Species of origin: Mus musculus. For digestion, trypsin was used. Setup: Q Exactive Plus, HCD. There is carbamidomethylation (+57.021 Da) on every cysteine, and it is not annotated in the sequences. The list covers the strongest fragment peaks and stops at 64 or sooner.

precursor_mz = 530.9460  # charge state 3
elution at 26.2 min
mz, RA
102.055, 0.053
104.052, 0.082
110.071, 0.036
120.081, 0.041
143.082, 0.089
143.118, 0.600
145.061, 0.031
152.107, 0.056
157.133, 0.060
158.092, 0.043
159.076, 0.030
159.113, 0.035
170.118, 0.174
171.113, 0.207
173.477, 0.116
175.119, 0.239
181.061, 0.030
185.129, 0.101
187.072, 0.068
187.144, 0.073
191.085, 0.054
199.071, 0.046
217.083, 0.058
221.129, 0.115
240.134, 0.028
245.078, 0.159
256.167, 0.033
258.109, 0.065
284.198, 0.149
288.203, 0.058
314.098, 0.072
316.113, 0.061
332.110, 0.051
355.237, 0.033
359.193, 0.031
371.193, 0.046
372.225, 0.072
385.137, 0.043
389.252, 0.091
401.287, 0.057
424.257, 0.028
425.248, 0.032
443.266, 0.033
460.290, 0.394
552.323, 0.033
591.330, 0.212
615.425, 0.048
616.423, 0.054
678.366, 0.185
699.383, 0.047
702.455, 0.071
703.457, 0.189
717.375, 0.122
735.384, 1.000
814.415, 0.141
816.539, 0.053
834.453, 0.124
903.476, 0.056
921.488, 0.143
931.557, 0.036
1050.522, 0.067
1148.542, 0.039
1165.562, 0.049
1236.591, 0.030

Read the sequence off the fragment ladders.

Charge 3+ and m/z 530.9460 put the neutral mass of the precursor at 1589.816 Da.

y series | from C-terminus | start H2O + H+ (19.018):
y1 175.119: +156.101 = R
y 389.252: +214.133 = a gap, perhaps L/I + T
y 460.290: +71.038 = A
y 591.330: +131.040 = M
y 678.366: +87.036 = S
y 735.384: +57.018 = G
y 834.453: +99.069 = V
y 921.488: +87.035 = S
y 1050.522: +129.034 = E
y 1165.562: +115.040 = D
y 1236.591: +71.029 = A
MH+ minus the last y ion: 354.23 = an unassigned stretch

b ions: N-terminus first, starting mass one proton (1.007):
b2 171.113: +170.106 = a gap, perhaps A + V, or G + L/I
b3 284.198: +113.085 = L/I
b4 355.237: +71.039 = A

Combined: <gap 170.106>LAADESVGSMA<gap 214.133>R. These steps give only the mass of each gap. I and L are not distinguished.

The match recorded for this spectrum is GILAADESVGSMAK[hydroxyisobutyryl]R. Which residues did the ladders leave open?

GI accounts for the 170.106 gap (calc. 170.106).
K[hydroxyisobutyryl] accounts for the 214.133 gap (calc. 214.132).
Whole peptide: calculated 1589.808 Da, measured 1589.816.

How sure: 90%
Marked peaks: imm. E = 102.055, imm. M = 104.052, internal AA = 143.082, a2 = 143.118, internal GS = 145.061, internal LA-CO = 157.133, y1-NH3 = 158.092, internal AD-CO = 159.076, b2 = 171.113, y1 = 175.119, internal LA = 185.129, internal AD = 187.072, internal ES-H2O = 199.071, internal ES = 217.083, internal DE = 245.078, internal LAA = 256.167, internal AAD = 258.109, b3 = 284.198, internal DES-H2O = 314.098, internal ADE = 316.113, internal DES = 332.110, b4 = 355.237, y6-H2O 2+ = 359.193, internal LAAD = 371.193, y2-NH3 = 372.225, y2 = 389.252, y3-NH3 = 443.266, y3 = 460.290, y4 = 591.330, y5 = 678.366, y6-H2O = 717.375, y6 = 735.384, y7 = 834.453, y8-H2O = 903.476, y8 = 921.488, y9 = 1050.522, y10-NH3 = 1148.542, y10 = 1165.562, y11 = 1236.591